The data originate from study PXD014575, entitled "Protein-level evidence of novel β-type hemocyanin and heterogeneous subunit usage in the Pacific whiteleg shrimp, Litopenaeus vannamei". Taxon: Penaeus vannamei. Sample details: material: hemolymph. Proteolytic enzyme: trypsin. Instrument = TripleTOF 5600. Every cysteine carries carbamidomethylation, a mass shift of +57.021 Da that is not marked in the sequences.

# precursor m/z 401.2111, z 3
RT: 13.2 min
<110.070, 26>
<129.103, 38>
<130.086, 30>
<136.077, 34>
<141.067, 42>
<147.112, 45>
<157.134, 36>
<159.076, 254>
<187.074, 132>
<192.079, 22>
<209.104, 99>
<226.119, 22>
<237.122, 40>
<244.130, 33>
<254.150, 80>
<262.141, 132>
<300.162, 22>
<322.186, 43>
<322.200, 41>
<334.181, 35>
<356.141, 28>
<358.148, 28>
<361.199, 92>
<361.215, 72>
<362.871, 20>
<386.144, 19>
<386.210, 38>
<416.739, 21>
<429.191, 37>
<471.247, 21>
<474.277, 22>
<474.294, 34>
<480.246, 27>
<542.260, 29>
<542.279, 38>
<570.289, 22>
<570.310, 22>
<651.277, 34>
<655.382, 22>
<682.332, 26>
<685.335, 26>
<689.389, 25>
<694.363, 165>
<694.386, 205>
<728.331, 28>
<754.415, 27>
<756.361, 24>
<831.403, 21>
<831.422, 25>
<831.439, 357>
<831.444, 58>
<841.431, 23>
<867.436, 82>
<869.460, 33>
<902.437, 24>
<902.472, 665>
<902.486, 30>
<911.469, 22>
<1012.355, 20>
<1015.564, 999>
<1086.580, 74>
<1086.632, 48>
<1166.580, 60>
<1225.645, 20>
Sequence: DAIAHGYIVDK
Probability: 99%
Other possibilities: -
Mods: none; Formula: C54H84N14O17; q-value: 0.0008; Precursor neutral mass: 1200.611 Da
Fragment ions:
<110.070, 26> <H immonium>
<129.103, 38> <y1-H2O>
<130.086, 30> <y1-NH3>
<136.077, 34> <Y immonium>
<141.067, 42> <none>
<147.112, 45> <y1>
<157.134, 36> <none>
<159.076, 254> <a2>
<187.074, 132> <b2>
<192.079, 22> <none>
<209.104, 99> <int. AH>
<226.119, 22> <none>
<237.122, 40> <none>
<244.130, 33> <y2-H2O>
<254.150, 80> <none>
<262.141, 132> <y2>
<300.162, 22> <none>
<322.186, 43> <none>
<322.200, 41> <none>
<334.181, 35> <none>
<356.141, 28> <none>
<358.148, 28> <none>
<361.199, 92> <none>
<361.215, 72> <y3>
<362.871, 20> <y10^3+>
<386.144, 19> <none>
<386.210, 38> <none>
<416.739, 21> <none>
<429.191, 37> <int. AHGY>
<471.247, 21> <none>
<474.277, 22> <none>
<474.294, 34> <y4>
<480.246, 27> <none>
<542.260, 29> <none>
<542.279, 38> <none>
<570.289, 22> <none>
<570.310, 22> <none>
<651.277, 34> <none>
<655.382, 22> <none>
<682.332, 26> <none>
<685.335, 26> <none>
<689.389, 25> <none>
<694.363, 165> <none>
<694.386, 205> <y6>
<728.331, 28> <b7>
<754.415, 27> <none>
<756.361, 24> <none>
<831.403, 21> <none>
<831.422, 25> <none>
<831.439, 357> <y7>
<831.444, 58> <none>
<841.431, 23> <b8>
<867.436, 82> <none>
<869.460, 33> <none>
<902.437, 24> <none>
<902.472, 665> <y8>
<902.486, 30> <none>
<911.469, 22> <none>
<1012.355, 20> <none>
<1015.564, 999> <y9>
<1086.580, 74> <y10>
<1086.632, 48> <none>
<1166.580, 60> <none>
<1225.645, 20> <none>